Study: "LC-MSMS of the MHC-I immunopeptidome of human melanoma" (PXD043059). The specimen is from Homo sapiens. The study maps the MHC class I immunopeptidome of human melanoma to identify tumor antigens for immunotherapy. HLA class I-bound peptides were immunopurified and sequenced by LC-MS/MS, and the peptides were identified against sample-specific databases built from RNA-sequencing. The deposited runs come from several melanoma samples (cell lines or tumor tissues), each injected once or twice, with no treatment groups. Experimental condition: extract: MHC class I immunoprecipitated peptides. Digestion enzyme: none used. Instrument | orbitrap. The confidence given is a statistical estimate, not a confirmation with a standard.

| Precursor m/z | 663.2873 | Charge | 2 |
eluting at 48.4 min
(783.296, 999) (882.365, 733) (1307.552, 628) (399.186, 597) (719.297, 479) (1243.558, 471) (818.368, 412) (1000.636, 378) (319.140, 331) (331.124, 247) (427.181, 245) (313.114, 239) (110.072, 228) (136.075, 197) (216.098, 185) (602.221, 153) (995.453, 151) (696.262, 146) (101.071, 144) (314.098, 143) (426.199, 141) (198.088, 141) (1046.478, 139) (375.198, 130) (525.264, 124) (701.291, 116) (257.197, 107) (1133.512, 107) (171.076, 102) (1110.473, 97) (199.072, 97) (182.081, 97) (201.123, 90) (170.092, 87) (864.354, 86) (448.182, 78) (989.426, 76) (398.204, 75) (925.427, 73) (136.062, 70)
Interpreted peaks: [(182.08, "y1"), (319.14, "y2"), (448.18, "y3"), (696.26, "y5"), (783.30, "y6"), (882.37, "y7"), (995.45, "y8"), (1110.47, "y9"), (216.10, "b2"), (331.12, "b3"), (719.30, "y6-CH4SO"), (818.37, "y7-CH4SO"), (864.35, "y7-H2O"), (1046.48, "y9-CH4SO"), (1133.51, "y10-CH4SO"), (198.09, "b2-H2O"), (199.07, "b2-NH3"), (313.11, "b3-H2O"), (314.10, "b3-NH3"), (426.20, "b4-H2O"), (427.18, "b4-NH3"), (525.26, "b5-H2O"), (989.43, "b9-H2O"), (101.07, "a1"), (110.07, "immonium H"), (136.08, "immonium Y")]
Candidate: QSDIVSTM[Oxidation]EHY - confident, 99%
Modifications: oxidation on M8 | Theoretical neutral mass: 1324.5605 Da | Source protein: CST complex subunit STN1 (STN1, Q9H668) | Protein positions: 354-364 | Organism: Homo sapiens | Stretches of unproven order: Q1-S2, T7-M8